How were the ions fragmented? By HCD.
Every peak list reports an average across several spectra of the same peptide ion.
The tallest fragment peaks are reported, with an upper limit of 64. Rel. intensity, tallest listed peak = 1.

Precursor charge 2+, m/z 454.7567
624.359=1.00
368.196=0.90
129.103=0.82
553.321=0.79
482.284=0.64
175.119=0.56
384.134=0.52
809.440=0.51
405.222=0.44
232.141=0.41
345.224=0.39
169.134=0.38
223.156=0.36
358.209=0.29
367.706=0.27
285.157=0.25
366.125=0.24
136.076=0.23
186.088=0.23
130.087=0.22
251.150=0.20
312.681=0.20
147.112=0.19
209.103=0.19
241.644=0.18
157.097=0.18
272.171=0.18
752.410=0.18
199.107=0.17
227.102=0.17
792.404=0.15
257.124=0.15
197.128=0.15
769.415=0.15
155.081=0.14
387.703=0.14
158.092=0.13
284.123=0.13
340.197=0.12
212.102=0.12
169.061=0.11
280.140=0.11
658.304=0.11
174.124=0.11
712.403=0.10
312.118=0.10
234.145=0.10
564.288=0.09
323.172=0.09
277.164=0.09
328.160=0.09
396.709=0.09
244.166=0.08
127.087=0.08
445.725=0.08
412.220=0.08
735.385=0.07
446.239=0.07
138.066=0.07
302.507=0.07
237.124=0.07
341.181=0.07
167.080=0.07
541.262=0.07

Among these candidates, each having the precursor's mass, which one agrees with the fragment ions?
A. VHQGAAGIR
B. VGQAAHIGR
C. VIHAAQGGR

The answer is B.

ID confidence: 0.99
Peaks accounted for: 129.103 = a2, 157.097 = b2, 158.092 = y1-NH3, 175.119 = y1, 186.088 = GQ internal, 209.103 = AH internal, 223.156 = HI-CO internal, 232.141 = y2, 241.644 = y4++, 251.150 = HI internal, 257.124 = GQA internal, 277.164 = y5++, 280.140 = AAH internal, 285.157 = b3, 312.681 = y6++, 328.160 = GQAA internal, 345.224 = y3, 367.706 = b8++, 368.196 = y7-NH3++, 396.709 = y8-NH3++, 405.222 = y8++, 446.239 = precursor-NH3++, 482.284 = y4, 553.321 = y5, 564.288 = b6, 624.359 = y6, 735.385 = y7-NH3, 752.410 = y7, 792.404 = y8-NH3, 809.440 = y8